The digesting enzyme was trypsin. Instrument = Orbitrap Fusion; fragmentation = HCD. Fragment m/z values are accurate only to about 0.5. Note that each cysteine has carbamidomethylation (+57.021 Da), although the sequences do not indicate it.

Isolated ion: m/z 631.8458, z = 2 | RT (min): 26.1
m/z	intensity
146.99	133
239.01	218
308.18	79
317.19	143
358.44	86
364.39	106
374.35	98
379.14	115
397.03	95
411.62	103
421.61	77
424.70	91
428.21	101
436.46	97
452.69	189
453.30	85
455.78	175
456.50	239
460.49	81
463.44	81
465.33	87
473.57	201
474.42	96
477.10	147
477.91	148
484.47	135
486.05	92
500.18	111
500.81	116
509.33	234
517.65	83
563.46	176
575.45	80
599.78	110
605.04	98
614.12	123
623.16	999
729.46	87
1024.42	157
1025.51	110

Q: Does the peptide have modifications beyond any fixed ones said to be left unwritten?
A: None.

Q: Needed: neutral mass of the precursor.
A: By the relation M = (m/z − 1.00728) × 2, M is 1261.677 Da.

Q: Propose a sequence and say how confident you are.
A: HTASHVLAEAVK [0.99]

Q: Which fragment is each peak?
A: 146.99 (y1), 239.01 (b2), 308.18 (b6-18(2+)), 317.19 (y3), 379.14 (b4-18), 397.03 (b4), 428.21 (y4-18), 477.10 (y9(2+)), 509.33 (b10(2+)), 563.46 (y11(2+)), 623.16 (p-18(2+)), 729.46 (y7), 1024.42 (y10), 1025.51 (y10 isotope)

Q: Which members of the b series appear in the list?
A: b2, b4 and b10.

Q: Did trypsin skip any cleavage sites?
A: None present.